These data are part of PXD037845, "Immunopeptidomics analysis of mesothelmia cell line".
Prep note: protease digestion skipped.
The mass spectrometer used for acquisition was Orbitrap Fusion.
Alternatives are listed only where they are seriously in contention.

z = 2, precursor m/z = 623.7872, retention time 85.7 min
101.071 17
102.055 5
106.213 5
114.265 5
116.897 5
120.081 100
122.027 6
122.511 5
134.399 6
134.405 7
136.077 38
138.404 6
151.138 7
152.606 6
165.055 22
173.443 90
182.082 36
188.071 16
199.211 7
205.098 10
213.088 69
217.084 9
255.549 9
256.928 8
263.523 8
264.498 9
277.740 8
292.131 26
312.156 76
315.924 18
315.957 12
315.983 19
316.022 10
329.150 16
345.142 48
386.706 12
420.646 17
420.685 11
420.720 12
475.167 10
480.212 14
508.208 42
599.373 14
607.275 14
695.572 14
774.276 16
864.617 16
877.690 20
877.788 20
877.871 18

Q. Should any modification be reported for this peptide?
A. No, none.

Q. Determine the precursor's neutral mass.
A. In daltons, 1245.560, from (m/z − 1.00728) × 2.

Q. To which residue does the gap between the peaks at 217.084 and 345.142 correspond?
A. It works out to 128.058, which fits glutamine (Q) (residue mass 128.059).

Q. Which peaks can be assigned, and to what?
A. y1 +Y (182.082), y2 +F (329.150), b2 +SE (217.084), b3 +Q (345.142), b4 +Y (508.208), b5 +V (607.275), a4 (480.212), VPD internal (312.156), immonium Q (101.071), immonium E (102.055), immonium F (120.081), immonium Y (136.077)

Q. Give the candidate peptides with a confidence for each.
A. SEQYVPDVFY
Match confidence: 99%
Not ruled out: nothing close

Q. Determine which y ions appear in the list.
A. y1 and y2.

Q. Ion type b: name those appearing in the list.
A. b2, b3, b4 and b5.

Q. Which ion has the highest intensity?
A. m/z 120.081 is immonium F: the immonium ion of phenylalanine.